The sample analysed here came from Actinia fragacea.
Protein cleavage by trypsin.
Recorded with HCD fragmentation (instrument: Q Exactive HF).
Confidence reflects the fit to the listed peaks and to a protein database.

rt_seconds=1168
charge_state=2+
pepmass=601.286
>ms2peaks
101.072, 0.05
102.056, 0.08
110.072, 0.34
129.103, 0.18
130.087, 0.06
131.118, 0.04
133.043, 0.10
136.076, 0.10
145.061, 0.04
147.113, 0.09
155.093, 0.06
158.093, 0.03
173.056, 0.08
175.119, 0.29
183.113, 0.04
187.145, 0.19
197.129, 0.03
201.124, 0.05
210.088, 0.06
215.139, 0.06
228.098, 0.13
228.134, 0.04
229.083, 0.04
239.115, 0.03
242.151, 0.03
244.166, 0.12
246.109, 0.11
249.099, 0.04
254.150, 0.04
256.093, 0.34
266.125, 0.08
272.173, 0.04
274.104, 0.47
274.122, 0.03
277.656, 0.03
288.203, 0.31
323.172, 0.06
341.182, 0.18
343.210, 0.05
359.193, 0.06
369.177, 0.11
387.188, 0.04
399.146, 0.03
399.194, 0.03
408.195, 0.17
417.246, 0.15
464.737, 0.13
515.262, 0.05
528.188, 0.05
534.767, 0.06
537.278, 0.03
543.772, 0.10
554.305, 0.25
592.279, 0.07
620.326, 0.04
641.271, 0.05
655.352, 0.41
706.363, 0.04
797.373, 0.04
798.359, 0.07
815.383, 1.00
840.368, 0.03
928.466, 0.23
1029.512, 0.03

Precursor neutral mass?
That works out to 1200.557 Da: (m/z − 1.00728) × 2.

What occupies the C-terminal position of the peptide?
Arginine [R].

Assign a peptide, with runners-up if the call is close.
N[Deamidated]GTIC[Carbamidomethyl]THELR (0.99)

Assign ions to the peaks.
Imm-E (102.06), Imm-H (110.07), Imm-C(cam) (133.04), a2 (145.06), y1-NH3 (158.09), b2 (173.06), y1 (175.12), internal TI-CO (187.15), internal TI-H2O (197.13), internal TI (215.14), internal TH (239.12), a3 (246.11), b3-H2O (256.09), b3 (274.10), internal IC[Carbamidomethyl] (274.12), y2 (288.20), a4 (359.19), b4-H2O (369.18), b4 (387.19), internal C[Carbamidomethyl]TH (399.15), y6-H2O²⁺ (399.19), y6²⁺ (408.20), y3 (417.25), y7²⁺ (464.74), y8²⁺ (515.26), internal C[Carbamidomethyl]THE (528.19), y9-H2O²⁺ (534.77), y4-NH3 (537.28), y9²⁺ (543.77), y4 (554.31), precursor-H2O²⁺ (592.28), y5 (655.35), y6-H2O (797.37), y6-NH3 (798.36), y6 (815.38), y7 (928.47), y8 (1029.51)

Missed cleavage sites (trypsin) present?
Count: 0.

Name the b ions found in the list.
b2, b3 and b4.

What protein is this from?
Calmodulin-like isoform X1 (LOC116309065, A0A6P8J5S5, Actinia tenebrosa), residues 62 to 71.